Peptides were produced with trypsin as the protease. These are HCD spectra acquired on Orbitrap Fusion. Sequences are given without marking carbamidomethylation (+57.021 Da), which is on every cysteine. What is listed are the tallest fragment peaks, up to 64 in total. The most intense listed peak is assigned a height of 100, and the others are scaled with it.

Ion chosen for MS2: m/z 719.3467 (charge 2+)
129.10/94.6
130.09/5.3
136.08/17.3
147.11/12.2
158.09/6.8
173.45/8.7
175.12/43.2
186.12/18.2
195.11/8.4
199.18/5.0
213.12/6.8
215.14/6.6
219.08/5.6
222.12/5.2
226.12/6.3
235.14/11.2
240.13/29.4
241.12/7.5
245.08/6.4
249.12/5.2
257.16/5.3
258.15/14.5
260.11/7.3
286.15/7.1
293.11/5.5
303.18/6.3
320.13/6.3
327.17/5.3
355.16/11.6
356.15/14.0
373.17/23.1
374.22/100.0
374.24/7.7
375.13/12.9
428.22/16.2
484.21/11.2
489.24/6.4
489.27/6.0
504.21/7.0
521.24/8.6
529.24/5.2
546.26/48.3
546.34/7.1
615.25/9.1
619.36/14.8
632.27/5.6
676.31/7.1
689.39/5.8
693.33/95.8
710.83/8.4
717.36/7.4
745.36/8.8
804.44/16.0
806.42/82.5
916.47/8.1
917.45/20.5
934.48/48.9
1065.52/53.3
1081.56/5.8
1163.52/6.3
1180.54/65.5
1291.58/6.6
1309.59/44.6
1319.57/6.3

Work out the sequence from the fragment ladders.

Neutral precursor mass: 1436.679 Da, from m/z 719.3467 at charge 2+.

Starting from water plus a proton (19.018), the y series reads from the C-terminus:
y1 175.12: +156.10 = R
y2 303.18: +128.06 = Q
y3 374.22: +71.04 = A
y4 489.24: +115.02 = D
y5 546.26: +57.02 = G
y6 693.33: +147.07 = F
y7 806.42: +113.09 = L/I
y8 934.48: +128.06 = Q
y9 1065.52: +131.04 = M
y10 1180.54: +115.02 = D
y11 1309.59: +129.05 = E
From: last y ion; to: whole peptide (MH+); difference: 128.10 = K

b-ion series, N-terminus onward, starting at 1.007 (a proton):
b2 258.15: +257.14 = possibly E + K, or R + T (order not shown)
b3 373.17: +115.02 = D
b4 504.21: +131.04 = M
b5 632.27: +128.06 = Q
b6 745.36: +113.09 = L/I

The assignment is KEDMQLFGDAQR, and calculation gives its mass as 1436.672 Da. Note that the steps do not separate L from I.

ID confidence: near certain
Assigned peaks: 158.09 (y1-NH3) | 175.12 (y1) | 240.13 (b2-H2O) | 241.12 (b2-NH3) | 245.08 (internal ED) | 258.15 (b2) | 260.11 (internal MQ) | 286.15 (y2-NH3) | 303.18 (y2) | 320.13 (internal FGD) | 355.16 (b3-H2O) | 356.15 (b3-NH3) | 373.17 (b3) | 374.22 (y3) | 375.13 (internal DMQ) | 489.24 (y4) | 504.21 (b4) | 529.24 (y5-NH3) | 546.26 (y5) | 615.25 (b5-NH3) | 632.27 (b5) | 676.31 (y6-NH3) | 693.33 (y6) | 710.83 (precursor-NH3(2+)) | 717.36 (a6) | 745.36 (b6) | 806.42 (y7) | 916.47 (y8-H2O) | 917.45 (y8-NH3) | 934.48 (y8) | 1065.52 (y9) | 1163.52 (y10-NH3) | 1180.54 (y10) | 1291.58 (y11-H2O) | 1309.59 (y11)